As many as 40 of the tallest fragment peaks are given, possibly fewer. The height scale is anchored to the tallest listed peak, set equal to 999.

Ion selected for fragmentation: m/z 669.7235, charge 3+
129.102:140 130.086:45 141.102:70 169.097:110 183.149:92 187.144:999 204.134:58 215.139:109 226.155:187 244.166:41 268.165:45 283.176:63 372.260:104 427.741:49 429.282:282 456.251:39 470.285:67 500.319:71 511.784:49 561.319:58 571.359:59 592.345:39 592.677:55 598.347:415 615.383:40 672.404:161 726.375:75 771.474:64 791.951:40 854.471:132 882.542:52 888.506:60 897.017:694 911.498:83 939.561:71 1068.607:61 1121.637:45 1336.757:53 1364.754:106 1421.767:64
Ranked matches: unassigned

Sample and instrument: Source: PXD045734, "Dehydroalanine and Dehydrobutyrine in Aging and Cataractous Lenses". The biological source of the sample is Homo sapiens. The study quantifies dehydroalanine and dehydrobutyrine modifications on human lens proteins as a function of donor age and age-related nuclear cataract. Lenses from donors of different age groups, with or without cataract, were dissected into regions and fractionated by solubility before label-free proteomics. Recorded for this sample: material: lens fiber cells; extract: urea-insoluble fraction. The protease here was trypsin. Instrument: Q Exactive (fragmentation by HCD).